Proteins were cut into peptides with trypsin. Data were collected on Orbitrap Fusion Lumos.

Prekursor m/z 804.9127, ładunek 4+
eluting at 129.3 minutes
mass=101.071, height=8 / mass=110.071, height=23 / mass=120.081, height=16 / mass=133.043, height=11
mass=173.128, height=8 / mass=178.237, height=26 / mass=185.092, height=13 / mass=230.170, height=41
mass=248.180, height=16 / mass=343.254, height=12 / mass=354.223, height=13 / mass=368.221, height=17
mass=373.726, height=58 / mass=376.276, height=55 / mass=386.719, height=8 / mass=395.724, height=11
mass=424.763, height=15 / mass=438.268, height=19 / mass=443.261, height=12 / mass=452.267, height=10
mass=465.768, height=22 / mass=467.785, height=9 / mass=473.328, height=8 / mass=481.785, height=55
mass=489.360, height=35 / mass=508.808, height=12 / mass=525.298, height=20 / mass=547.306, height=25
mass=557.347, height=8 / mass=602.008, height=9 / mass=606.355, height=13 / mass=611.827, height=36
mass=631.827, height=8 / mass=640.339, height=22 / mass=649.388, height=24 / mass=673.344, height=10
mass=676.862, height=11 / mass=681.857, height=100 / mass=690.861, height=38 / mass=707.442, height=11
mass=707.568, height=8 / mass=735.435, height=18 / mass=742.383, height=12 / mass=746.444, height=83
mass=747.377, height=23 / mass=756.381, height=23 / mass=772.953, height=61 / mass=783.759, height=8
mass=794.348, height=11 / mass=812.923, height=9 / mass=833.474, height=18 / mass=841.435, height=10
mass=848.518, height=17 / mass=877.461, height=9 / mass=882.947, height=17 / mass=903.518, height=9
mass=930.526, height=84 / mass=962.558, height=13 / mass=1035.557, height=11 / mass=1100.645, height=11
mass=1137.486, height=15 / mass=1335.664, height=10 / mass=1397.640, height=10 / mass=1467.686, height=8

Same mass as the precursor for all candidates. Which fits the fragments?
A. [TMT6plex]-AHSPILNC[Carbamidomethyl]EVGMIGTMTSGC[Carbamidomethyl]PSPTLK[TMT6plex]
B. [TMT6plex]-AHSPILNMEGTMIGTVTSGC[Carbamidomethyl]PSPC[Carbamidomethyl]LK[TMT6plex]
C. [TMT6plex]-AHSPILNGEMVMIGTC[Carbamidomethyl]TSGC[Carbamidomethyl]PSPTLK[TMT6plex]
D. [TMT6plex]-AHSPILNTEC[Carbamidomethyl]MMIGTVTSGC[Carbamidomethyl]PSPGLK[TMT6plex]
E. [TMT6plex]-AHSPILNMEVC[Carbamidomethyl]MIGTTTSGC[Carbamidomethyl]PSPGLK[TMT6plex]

Which one? B, [TMT6plex]-AHSPILNMEGTMIGTVTSGC[Carbamidomethyl]PSPC[Carbamidomethyl]LK[TMT6plex].

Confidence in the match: 99%
Ions assigned:
110.07  imm(H)
133.04  imm(C(cam))
185.09  int SP
230.17  tag ion
368.22  b5^2
373.73  y4^2
376.28  y1
424.76  b6^2
438.27  b2
465.77  y6^2
481.79  b7^2
489.36  y2
525.30  b3
547.31  b8^2
611.83  b9^2
631.83  b10-17^2
640.34  b10^2
649.39  y3
681.86  b11-18^2
690.86  b11^2
707.44  a5
735.44  b5
746.44  y4
747.38  b12-18^2
756.38  b12^2
812.92  b13^2
833.47  y5
841.44  b14^2
848.52  b6
882.95  b15-18^2
930.53  y6
962.56  b7
1335.66  y10